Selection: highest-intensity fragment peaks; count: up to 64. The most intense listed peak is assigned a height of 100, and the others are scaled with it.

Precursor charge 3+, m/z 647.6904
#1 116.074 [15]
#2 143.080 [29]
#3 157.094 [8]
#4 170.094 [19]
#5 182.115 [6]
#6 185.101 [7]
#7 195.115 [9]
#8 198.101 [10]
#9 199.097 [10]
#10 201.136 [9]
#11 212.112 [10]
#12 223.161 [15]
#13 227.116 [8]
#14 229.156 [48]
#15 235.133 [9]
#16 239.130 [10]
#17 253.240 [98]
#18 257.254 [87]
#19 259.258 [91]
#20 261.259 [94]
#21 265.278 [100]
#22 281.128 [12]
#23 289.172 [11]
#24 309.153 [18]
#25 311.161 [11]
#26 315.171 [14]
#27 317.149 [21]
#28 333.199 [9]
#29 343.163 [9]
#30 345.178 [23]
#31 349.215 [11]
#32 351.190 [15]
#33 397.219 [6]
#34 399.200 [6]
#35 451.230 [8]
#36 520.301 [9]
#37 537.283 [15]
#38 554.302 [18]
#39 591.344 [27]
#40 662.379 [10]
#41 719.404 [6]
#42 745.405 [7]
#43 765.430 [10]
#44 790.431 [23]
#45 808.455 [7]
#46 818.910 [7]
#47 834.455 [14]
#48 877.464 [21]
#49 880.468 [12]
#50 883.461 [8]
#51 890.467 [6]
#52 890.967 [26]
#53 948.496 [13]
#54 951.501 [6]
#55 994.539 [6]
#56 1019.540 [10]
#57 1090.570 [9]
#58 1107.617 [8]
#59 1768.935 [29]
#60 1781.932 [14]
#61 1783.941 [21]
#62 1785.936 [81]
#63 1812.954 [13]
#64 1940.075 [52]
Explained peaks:
ion	m/z
b3	520.301
y5-NH3	537.283
y5	554.302
b4	591.344
b5	662.379
b6-H2O	745.405
y17²⁺	790.431
b7	834.455
y8-NH3	877.464
y9-NH3	948.496
y10-NH3	1019.540
y11-NH3	1090.570
y11	1107.617
Rank 1: [TMTpro]-GASAATAAAASPRPPQGR
P(correct): 90%
Mods: a TMTpro tag on the N-terminus
Chemical formula: C75[13C]7H138N26[15N]2O26
Theoretical neutral mass: 1940.0513 Da
Matched intensity: 13%
Bonds covered: 6 of 17
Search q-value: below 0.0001
Residues whose order the peaks leave open: A2-S3, T6-A7, A8-R13, P14-R18

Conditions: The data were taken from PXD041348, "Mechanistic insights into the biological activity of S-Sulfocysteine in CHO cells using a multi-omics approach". The sample under study is from Cricetulus griseus. Recorded for this sample: run type: fraction series; strain: CHO-K1 GS; material: cells; extract: tryptic peptides, high pH reversed-phase fraction; fraction: fraction 3. Enzymatic digestion was performed using trypsin. Mass spectrometer: timsTOF Pro.